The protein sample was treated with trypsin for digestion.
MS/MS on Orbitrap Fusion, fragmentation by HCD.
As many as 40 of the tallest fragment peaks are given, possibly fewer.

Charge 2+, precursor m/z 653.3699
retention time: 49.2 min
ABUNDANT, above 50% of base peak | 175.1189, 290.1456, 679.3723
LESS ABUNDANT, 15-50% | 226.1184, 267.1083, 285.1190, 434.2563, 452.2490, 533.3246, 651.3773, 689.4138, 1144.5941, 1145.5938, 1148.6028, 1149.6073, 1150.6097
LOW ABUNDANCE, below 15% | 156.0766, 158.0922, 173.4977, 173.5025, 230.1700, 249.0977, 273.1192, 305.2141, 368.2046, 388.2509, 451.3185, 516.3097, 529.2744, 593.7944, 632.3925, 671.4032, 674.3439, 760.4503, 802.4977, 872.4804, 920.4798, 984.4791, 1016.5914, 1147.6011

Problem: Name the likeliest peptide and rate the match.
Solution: [+304.2071]-EVVGLVDDR (99%)

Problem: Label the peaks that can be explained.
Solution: 175.1189 (y1); 290.1456 (y2); 674.3439 (y6); 872.4804 (y8); 434.2563 (b1); 533.3246 (b2); 632.3925 (b3); 689.4138 (b4); 802.4977 (b5); 1016.5914 (b7); 158.0922 (y1-17); 273.1192 (y2-17); 671.4032 (b4-18); 305.2141 (intact tag)